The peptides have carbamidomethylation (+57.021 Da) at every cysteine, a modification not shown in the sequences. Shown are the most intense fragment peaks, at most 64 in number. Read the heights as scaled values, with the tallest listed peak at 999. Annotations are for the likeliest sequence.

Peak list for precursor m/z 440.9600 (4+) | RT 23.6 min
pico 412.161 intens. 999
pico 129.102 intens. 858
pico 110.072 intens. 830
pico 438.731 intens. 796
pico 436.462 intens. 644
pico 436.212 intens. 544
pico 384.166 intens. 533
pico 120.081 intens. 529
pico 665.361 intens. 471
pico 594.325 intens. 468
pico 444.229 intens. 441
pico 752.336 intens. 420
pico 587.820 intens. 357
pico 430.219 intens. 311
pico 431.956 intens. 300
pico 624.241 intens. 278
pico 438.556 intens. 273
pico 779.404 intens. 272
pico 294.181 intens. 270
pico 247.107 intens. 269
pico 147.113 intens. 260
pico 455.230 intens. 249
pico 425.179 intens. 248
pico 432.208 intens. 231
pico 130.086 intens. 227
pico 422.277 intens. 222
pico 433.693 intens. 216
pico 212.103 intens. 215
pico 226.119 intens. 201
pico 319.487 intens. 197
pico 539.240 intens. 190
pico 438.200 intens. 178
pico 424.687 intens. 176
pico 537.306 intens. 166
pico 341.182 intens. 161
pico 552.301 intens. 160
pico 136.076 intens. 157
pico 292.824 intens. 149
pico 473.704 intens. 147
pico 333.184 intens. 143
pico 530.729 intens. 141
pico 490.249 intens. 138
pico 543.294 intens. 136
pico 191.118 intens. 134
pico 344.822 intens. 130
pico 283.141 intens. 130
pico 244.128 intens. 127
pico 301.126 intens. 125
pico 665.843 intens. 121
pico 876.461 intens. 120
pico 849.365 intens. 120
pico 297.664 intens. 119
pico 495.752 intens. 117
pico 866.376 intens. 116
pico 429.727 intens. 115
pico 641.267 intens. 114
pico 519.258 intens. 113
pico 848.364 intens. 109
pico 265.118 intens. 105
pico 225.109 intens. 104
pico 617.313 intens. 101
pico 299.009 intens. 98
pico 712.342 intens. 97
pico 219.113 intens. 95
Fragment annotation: 147.113 [y1] | 294.181 [y2] | 422.277 [y3] | 537.306 [y4] | 594.325 [y5] | 297.664 [y5^2] | 665.361 [y6] | 333.184 [y6^2] | 779.404 [y7] | 876.461 [y8] | 438.731 [y8^2] | 292.824 [y8^3] | 495.752 [y9^2] | 617.313 [y11^2] | 665.843 [y12^2] | 444.229 [y12^3] | 129.102 [y1-H2O] | 130.086 [y1-NH3] | 429.727 [y8-H2O^2] | 430.219 [y8-NH3^2] | 412.161 [b3-H2O] | 624.241 [b5-H2O] | 752.336 [b6-H2O] | 866.376 [b7-H2O] | 433.693 [b7-H2O^2] | 539.240 [b9-H2O^2] | 265.118 [a2] | 436.212 [p-H2O^4] | 436.462 [p-NH3^4] | 212.103 [internal NP] | 244.128 [internal DK] | 283.141 [internal PNA] | 341.182 [internal PDK] | 110.072 [imm H] | 120.081 [imm F] | 136.076 [imm Y]
Peptide: EYHPDKNPNAGDKFK with an M+1 precursor (probable)
Matched intensity: 69%; Cleavages seen: 11 of 14; Protein's organism: Homo sapiens; Precursor neutral mass: 1759.811 Da (M+1 peak); Order not fixed by the main ion series: E1-H3, D5-K6

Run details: Species: Homo sapiens. The peptides come from proteins digested with trypsin. Fragmentation | HCD.